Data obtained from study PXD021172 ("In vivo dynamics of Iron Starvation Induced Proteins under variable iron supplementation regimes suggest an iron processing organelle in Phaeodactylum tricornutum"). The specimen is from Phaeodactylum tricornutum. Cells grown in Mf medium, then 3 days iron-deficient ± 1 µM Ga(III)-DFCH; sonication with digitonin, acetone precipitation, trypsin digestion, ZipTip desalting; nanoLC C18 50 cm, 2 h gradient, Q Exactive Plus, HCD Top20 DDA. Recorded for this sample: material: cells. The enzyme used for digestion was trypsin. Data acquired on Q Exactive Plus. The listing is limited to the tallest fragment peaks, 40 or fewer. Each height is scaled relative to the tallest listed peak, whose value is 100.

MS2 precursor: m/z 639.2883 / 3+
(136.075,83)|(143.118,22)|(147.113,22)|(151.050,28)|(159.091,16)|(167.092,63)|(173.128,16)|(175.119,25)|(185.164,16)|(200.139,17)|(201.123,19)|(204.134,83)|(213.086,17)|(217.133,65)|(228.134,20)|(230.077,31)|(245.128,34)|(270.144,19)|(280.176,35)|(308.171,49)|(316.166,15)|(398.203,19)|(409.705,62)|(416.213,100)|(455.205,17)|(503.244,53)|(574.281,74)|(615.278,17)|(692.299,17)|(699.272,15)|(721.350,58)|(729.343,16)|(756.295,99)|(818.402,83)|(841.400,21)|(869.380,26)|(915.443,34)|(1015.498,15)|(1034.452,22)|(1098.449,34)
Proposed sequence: H[+57.0215]LM[+15.9949]EDGLGGDPFASPDGK
Certainty: 40%
Not ruled out: [+57.0215]-HLM[+15.9949]EDGLGGDPFASPDGK (35%); anything else (25%)
Observed mass: 1914.843 Da
Peaks accounted for, assuming the first:
* 147.113 = y1 +K
* 204.134 = y2 +G
* 416.213 = y4 +PD
* 503.244 = y5 +S
* 574.281 = y6 +A
* 721.350 = y7 +F
* 818.402 = y8 +P
* 409.705 = y8(2+)
* 308.171 = b2 +H[+57.0215]L
* 455.205 = b3 +M[+15.9949]
* 699.272 = b5 +ED
* 756.295 = b6 +G
* 869.380 = b7 +L
* 1098.449 = b10 +GGD
* 398.203 = y4-18
* 692.299 = b6-64
* 1034.452 = b10-64
* 167.092 = a1
* 280.176 = a2
* 213.086 = DP internal
* 217.133 = PF-28 internal
* 228.134 = GLG internal
* 230.077 = GGD internal
* 245.128 = PF internal
* 316.166 = PFA internal
* 615.278 = PFASPD internal